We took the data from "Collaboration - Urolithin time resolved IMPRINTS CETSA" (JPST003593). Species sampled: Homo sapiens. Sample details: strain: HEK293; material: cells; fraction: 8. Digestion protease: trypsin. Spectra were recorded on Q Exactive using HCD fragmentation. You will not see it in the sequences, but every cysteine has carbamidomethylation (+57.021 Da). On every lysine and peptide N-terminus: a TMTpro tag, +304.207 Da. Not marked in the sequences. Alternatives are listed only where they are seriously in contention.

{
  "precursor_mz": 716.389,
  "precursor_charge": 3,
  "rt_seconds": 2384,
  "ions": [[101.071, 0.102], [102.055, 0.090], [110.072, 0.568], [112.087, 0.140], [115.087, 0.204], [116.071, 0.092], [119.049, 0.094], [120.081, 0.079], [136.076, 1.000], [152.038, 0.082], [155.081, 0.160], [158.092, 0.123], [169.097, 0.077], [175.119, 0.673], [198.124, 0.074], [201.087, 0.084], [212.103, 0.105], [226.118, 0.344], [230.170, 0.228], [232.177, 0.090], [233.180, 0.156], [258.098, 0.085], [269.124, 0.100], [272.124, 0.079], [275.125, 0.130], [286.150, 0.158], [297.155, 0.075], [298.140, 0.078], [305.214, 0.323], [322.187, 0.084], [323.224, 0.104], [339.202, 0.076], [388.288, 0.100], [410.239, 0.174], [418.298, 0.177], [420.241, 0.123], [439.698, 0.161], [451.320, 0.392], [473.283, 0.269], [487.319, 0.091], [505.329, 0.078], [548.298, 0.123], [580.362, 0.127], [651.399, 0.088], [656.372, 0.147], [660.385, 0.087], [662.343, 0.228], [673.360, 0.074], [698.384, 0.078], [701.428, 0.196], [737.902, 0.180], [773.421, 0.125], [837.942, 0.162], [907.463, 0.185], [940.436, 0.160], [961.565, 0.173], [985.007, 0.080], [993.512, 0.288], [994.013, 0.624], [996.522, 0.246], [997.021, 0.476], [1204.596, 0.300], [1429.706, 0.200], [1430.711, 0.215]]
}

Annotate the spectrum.
175.119 (y1 +R); 473.283 (y4 +AVQ); 673.360 (y6 +AE); 907.463 (y8 +AY); 1204.596 (y11 +PAE); 1429.706 (y13 +PQ); 418.298 (b1 +L); 656.372 (b10(2+)); 737.902 (b11(2+) +Y); 773.421 (b12(2+) +A); 837.942 (b13(2+) +E); 158.092 (y1-NH3); 286.150 (y2-NH3); 701.428 (b4-NH3); 272.124 (int. AEA); 297.155 (int. QPA); 298.140 (int. PAE); 101.071 (immonium Q); 102.055 (immonium E); 112.087 (immonium R-NH3); 136.076 (immonium Y); 305.214 (intact tag); 1430.711 (y13 M+1)

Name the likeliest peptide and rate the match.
{"LGSRPQPAEAYAEAVQR": 0.98}